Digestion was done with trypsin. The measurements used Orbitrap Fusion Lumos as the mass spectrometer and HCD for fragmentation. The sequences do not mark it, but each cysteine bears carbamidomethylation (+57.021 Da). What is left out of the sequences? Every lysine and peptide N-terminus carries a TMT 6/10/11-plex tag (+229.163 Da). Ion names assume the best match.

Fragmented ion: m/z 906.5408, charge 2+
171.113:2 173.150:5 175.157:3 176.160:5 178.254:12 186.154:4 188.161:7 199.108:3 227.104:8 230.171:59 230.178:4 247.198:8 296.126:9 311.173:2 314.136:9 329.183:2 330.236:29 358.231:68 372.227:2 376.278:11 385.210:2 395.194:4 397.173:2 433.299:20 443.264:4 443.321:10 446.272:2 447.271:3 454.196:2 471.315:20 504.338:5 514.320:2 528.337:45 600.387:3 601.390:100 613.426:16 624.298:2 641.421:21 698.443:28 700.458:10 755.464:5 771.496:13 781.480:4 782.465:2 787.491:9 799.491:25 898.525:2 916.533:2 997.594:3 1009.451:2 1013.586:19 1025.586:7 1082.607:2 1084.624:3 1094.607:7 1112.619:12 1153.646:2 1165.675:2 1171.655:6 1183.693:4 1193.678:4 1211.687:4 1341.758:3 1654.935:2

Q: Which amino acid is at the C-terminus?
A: Lysine (K)

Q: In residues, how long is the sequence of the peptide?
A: Its length is 14 residues.

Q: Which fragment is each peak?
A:
376.278	y1 +K
433.299	y2 +G
504.338	y3 +A
601.390	y4 +P
700.458	y5 +V
787.491	y6 +S
916.533	y7 +E
1013.586	y8 +P
1171.655	y10 +GT
1341.758	y12 +GI
358.231	b1 +Q
471.315	b2 +I
528.337	b3 +G
641.421	b4 +I
698.443	b5 +G
799.491	b6 +T
1025.586	b8 +PE
1112.619	b9 +S
1211.687	b10 +V
898.525	y7-H2O
1153.646	y10-H2O
781.480	b6-H2O
782.465	b6-NH3
1094.607	b9-H2O
1193.678	b10-H2O
330.236	a1
443.321	a2
613.426	a4
771.496	a6
997.594	a8
1084.624	a9
1183.693	a10
171.113	internal-IG
199.108	internal-TP
227.104	internal-PE
296.126	internal-PES-H2O
314.136	internal-PES
329.183	internal-GIGT
230.171	whole tag

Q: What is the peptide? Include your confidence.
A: QIGIGTPESVPAGK
Assignment confidence: 0.99